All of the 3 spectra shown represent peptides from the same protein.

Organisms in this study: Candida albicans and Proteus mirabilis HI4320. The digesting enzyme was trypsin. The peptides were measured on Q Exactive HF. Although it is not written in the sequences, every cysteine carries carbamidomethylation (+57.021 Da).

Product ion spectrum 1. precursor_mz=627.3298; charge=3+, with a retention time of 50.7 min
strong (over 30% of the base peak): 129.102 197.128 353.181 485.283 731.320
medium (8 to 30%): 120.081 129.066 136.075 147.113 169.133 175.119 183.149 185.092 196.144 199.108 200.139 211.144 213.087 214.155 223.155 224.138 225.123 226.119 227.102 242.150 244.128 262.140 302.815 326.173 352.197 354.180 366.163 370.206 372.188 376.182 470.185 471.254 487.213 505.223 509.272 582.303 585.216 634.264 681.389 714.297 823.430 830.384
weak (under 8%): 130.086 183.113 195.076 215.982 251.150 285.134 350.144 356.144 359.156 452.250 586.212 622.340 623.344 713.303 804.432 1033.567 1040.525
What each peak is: 147.113 (y(1)+ +K), 262.140 (y(2)+ +D), 376.182 (y(3)+ +N), 505.223 (y(4)+ +E), 634.264 (y(5)+ +E), 731.320 (y(6)+ +P), 366.163 (y(6)++), 830.384 (y(7)+ +V), 1040.525 (y(9)+ +PL), 242.150 (b(2)+ +QL), 370.206 (b(3)+ +Q), 129.102 (y(1)-H2O+), 130.086 (y(1)-NH3+), 244.128 (y(2)-H2O+), 359.156 (y(3)-NH3+), 487.213 (y(4)-H2O+), 713.303 (y(6)-H2O+), 714.297 (y(6)-NH3+), 224.138 (b(2)-H2O+), 225.123 (b(2)-NH3+), 352.197 (b(3)-H2O+), 353.181 (b(3)-NH3+), 452.250 (b(4)-NH3+), 509.272 (b(5)-NH3+), 823.430 (b(8)-NH3+), 1033.567 (b(10)-NH3+), 214.155 (a(2)+), 129.066 (internal GA), 169.133 (internal VP-CO), 183.149 (internal PL-CO), 185.092 (internal DP-CO), 197.128 (internal VP), 199.108 (internal PE-CO), 200.139 (internal AK), 211.144 (internal PL), 213.087 (internal DP), 227.102 (internal PE), 356.144 (internal PEE), 372.188 (internal GAKD), 470.185 (internal PEEN), 585.216 (internal PEEND)
Possible sequences:
1) QLQVGAKDPLVPEENDK, probability 99%

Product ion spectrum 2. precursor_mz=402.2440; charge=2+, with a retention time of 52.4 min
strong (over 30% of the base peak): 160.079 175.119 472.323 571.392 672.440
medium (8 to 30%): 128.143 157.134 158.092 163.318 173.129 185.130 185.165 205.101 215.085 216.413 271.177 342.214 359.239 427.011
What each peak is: 175.119 (y(1)+ +R), 359.239 (y(3)+ +AL), 472.323 (y(4)+ +I), 571.392 (y(5)+ +V), 672.440 (y(6)+ +T), 158.092 (y(1)-NH3+), 271.177 (y(2)-NH3+), 342.214 (y(3)-NH3+), 215.085 (b(2)-H2O+), 205.101 (a(2)+), 157.134 (internal IA-CO), 185.130 (internal IA)
Possible sequences:
1) MTVIALR, probability 99%

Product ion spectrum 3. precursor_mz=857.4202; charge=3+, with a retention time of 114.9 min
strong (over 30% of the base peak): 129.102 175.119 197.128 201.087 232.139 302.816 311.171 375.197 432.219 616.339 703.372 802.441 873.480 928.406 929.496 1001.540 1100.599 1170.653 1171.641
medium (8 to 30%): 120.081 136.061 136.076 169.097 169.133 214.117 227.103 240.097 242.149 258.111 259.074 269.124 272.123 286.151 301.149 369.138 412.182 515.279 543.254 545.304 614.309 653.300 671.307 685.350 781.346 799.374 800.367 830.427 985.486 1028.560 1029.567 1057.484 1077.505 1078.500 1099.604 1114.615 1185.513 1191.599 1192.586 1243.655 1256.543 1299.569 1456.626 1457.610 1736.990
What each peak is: 175.119 (y(1)+ +R), 232.139 (y(2)+ +G), 432.219 (y(4)+ +AE), 545.304 (y(5)+ +I), 616.339 (y(6)+ +A), 703.372 (y(7)+ +S), 802.441 (y(8)+ +V), 873.480 (y(9)+ +A), 1001.540 (y(10)+ +Q), 1114.615 (y(11)+ +L), 1243.655 (y(12)+ +E), 286.151 (b(2)+ +ER), 543.254 (b(4)+ +QE), 671.307 (b(5)+ +Q), 799.374 (b(6)+ +Q), 928.406 (b(7)+ +E), 1185.513 (b(9)+ +QE), 1256.543 (b(10)+ +A), 1456.626 (b(12)+ +AE), 685.350 (y(7)-H2O+), 269.124 (b(2)-NH3+), 653.300 (b(5)-H2O+), 781.346 (b(6)-H2O+), 201.087 (internal EA), 242.149 (internal LQ), 272.123 (internal EAA)
Possible sequences:
1) ERQEQQEQEAAELQAVSAIAEGR, probability 99%
Further peaks fit a co-eluting peptide: KGDEIAAVVLQVDAER/2 at m/z 856.96, with 301.149 (b(3)+), 375.197 (y(3)+), 614.309 (b(6)+), 1099.604 (y(10)+), 1170.653 (y(11)+)

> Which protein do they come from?
DNA-directed RNA polymerase subunit omega (rpoZ, B4EZA3, Proteus mirabilis).

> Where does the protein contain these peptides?
QLQVGAKDPLVPEENDK (29-45), MTVIALR (46-52), ERQEQQEQEAAELQAVSAIAEGR (68-90).

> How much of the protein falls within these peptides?
47 of 91 residues; coverage 52%.